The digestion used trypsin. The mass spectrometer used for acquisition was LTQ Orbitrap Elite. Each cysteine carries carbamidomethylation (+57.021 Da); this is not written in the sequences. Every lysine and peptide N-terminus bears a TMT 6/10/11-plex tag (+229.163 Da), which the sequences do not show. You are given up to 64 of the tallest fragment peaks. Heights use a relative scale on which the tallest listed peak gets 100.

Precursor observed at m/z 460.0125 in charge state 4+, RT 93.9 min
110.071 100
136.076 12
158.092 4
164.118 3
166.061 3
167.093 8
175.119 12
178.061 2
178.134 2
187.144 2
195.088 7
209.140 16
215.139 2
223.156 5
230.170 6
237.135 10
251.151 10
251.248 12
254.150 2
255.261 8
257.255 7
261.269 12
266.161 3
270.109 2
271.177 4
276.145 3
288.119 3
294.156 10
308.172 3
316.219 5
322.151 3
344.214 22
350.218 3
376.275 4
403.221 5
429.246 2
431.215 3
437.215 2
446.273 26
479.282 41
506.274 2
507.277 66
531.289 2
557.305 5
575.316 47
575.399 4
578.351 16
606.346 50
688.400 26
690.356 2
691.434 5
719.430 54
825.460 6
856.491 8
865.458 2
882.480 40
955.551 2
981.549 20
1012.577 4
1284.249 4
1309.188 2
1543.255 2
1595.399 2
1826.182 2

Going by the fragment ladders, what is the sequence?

Neutral precursor mass: 1836.021 Da, from m/z 460.0125 at charge 4+.

Here is the y series, read from the C-terminus and starting from water plus a proton (19.018):
y1 175.119: +156.101 = R
y(n) 446.273: +271.154 = an unresolved gap
y(n) 575.316: +129.043 = E
y(n) 688.400: +113.084 = L/I
y(n) 825.460: +137.060 = H
y(n) 882.480: +57.020 = G
y(n) 981.549: +99.069 = V
Subtract the last y ion from the whole peptide (MH+): 855.48 = an unresolved gap

b series from the N-terminal end, starting value H+ (1.007):
b(n) 344.214: +343.207 = perhaps N, or G + G, after taking off the terminal +229.16
b(n) 507.277: +163.063 = Y
b(n) 606.346: +99.069 = V
b(n) 719.430: +113.084 = L/I
b(n) 856.491: +137.061 = H
b(n) 955.551: +99.060 = V
b(n) 1012.577: +57.026 = G

Sequence with mass gaps: <gap 343.207>YVLHVGHLE<gap 271.154>R. L = Leu or Ile.

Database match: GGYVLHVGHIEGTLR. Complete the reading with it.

(+229.16)-GG accounts for the 343.207 gap (calc. 343.206).
GTL accounts for the 271.154 gap (calc. 271.153).
The peptide's calculated mass is 1836.021 Da.

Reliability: secure, 99%
Fragment assignments: 110.07 (imm(H)), 136.08 (imm(Y)), 158.09 (y1-17), 167.09 (internal GH-28), 175.12 (y1), 187.14 (internal TL-28), 195.09 (internal GH), 209.14 (internal HV-28), 215.14 (internal TL), 223.16 (internal LH-28), 230.17 (tag ion), 237.14 (internal HV), 251.15 (internal LH), 270.11 (internal EGT-18), 271.18 (y2-17), 288.12 (internal EGT), 294.16 (internal HVG), 308.17 (internal GHI), 316.22 (a2), 344.21 (b2), 350.22 (internal VLH), 429.25 (y4-17), 431.22 (internal HVGH), 437.22 (internal GHIE), 446.27 (y4), 479.28 (a3), 507.28 (b3), 557.31 (y5-18), 575.32 (y5), 578.35 (a4), 606.35 (b4), 688.40 (y6), 691.43 (a5), 719.43 (b5), 825.46 (y7), 856.49 (b6), 865.46 (y8-17), 882.48 (y8), 955.55 (b7), 981.55 (y9), 1012.58 (b8)